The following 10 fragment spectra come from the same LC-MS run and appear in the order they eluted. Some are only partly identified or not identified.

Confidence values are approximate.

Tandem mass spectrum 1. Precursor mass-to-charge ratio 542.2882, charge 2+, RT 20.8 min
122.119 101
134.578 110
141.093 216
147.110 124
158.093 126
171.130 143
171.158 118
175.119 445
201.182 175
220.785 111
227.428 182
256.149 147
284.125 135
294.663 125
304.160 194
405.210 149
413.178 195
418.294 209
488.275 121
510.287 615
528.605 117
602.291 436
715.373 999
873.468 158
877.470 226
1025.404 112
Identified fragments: none made
Best candidate: no reliable match

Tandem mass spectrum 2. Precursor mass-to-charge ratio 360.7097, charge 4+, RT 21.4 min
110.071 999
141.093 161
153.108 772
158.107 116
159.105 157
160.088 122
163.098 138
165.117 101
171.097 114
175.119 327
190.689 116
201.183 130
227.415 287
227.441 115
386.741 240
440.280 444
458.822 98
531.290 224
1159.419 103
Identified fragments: none made
Best candidate: unknown

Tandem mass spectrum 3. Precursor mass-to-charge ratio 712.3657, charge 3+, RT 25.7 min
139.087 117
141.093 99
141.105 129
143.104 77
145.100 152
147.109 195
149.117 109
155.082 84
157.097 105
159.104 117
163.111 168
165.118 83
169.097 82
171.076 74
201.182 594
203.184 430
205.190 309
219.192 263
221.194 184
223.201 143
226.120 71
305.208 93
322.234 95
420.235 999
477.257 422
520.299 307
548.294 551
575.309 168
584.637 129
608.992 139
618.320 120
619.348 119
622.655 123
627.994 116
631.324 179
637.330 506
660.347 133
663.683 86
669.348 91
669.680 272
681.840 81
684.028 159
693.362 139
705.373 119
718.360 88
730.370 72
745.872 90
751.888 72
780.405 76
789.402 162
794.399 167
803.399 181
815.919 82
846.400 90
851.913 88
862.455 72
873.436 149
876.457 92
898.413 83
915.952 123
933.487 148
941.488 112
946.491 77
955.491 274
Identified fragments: none made
Best candidate: none found

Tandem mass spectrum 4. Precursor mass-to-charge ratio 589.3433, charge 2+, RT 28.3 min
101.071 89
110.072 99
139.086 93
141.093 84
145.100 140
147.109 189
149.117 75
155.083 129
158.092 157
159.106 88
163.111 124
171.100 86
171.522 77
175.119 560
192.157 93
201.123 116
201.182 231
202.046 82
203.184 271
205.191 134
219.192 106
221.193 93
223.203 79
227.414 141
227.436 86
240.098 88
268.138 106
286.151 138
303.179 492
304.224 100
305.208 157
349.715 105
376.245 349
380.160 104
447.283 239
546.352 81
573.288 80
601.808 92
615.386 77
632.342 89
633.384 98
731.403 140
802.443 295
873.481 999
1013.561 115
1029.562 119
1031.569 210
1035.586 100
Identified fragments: 175.119 -> y1 +R | 303.179 -> y2 +Q | 632.342 -> y5 +SLE | 731.403 -> y6 +V | 802.443 -> y7 +A | 376.245 -> b1 +[+304.2054]-A | 447.283 -> b2 +A | 546.352 -> b3 +V | 633.384 -> b4 +S | 158.092 -> y1-NH3 | 286.151 -> y2-NH3 | 615.386 -> b4-H2O | 101.071 -> immonium Q
Best candidate: [+304.2054]-AAVSLEQR (85%)

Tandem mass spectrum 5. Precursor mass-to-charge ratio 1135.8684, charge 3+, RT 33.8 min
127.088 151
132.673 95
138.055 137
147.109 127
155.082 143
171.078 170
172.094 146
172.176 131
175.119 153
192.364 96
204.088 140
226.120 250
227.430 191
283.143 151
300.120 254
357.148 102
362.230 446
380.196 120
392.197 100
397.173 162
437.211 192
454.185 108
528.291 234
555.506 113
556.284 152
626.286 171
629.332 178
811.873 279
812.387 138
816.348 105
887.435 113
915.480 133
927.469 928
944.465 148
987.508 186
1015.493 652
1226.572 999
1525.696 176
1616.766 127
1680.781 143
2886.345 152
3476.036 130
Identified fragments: none made
Best candidate: unassigned

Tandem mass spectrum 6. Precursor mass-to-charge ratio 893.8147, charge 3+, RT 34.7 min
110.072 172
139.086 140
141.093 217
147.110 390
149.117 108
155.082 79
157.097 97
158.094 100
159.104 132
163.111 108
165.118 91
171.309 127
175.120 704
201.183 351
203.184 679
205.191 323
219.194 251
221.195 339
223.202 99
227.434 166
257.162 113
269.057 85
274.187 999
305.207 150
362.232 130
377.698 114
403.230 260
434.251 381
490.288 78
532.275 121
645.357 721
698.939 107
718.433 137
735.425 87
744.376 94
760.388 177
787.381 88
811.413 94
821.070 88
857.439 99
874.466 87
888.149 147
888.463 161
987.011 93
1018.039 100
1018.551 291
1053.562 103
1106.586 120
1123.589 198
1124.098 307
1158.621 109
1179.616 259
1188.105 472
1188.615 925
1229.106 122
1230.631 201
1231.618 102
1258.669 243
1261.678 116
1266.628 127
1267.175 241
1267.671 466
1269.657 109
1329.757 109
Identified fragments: 175.120 -> y1 +R | 274.187 -> y2 +V | 403.230 -> y3 +E | 532.275 -> y4 +E | 645.357 -> y5 +L | 760.388 -> y6 +D | 1329.757 -> y8 +HK[+304.2054] | 1123.589 -> y16++ | 434.251 -> b1 +[+304.2054]-E | 744.376 -> b10++ | 1018.039 -> b12++ +K[+304.2054]D | 158.094 -> y1-NH3 | 257.162 -> y2-NH3 | 888.149 -> p-NH3+++ | 110.072 -> immonium H | 1124.098 -> y16++ 13C
Best candidate: [+304.2054]-ETASLRQEMHK[+304.2054]DLEEVR (98%)

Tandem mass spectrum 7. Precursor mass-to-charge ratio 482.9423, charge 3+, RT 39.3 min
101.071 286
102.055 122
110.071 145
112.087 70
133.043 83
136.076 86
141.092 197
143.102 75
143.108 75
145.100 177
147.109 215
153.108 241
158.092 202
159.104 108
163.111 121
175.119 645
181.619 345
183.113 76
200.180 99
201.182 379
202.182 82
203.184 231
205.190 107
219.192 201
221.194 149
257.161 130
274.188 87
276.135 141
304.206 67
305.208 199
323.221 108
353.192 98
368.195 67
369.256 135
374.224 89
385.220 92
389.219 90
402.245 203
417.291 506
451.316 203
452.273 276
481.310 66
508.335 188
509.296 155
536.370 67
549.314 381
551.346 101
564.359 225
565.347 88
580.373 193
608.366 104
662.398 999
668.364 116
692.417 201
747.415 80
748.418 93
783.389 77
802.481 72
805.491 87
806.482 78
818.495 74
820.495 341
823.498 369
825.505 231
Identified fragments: none made
Best candidate: not identified

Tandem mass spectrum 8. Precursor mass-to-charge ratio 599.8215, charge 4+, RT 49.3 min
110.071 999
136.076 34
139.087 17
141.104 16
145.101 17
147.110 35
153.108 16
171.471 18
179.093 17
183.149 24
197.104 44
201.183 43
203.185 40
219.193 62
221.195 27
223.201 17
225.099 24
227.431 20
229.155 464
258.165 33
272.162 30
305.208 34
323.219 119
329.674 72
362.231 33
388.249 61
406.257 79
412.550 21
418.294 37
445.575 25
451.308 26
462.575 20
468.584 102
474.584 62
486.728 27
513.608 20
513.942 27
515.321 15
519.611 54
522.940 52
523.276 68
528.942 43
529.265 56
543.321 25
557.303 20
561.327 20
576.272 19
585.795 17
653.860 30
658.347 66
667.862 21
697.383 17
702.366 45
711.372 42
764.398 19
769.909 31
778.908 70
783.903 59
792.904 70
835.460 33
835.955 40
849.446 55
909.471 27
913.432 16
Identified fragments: none made
Best candidate: no confident match

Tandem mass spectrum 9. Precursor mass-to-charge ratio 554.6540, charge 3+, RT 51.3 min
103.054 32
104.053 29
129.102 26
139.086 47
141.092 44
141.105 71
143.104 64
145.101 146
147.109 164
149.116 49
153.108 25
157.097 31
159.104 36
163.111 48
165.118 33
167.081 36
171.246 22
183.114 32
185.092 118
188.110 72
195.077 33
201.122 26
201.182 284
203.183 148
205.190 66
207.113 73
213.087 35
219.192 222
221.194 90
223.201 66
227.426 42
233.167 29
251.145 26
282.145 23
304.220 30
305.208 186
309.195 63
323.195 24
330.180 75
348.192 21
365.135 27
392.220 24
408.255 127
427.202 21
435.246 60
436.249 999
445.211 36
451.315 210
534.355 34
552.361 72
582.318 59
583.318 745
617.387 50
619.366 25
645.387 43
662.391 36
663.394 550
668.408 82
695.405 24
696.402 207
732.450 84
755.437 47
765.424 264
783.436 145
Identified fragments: none made
Best candidate: unknown

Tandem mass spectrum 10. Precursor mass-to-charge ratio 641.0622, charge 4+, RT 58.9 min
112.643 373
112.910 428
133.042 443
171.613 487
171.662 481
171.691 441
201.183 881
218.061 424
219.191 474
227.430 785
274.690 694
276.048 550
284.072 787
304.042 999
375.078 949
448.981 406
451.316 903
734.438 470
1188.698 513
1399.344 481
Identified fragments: none made
Best candidate: no confident match

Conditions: The analysed material came from Capra hircus. Sample conditions: strain: Anhui white goat; material: ovary; itraq mix: prepubertal and pubertal ovaries. Proteins were subjected to digestion with trypsin. Mass spectrometer: Q Exactive HF.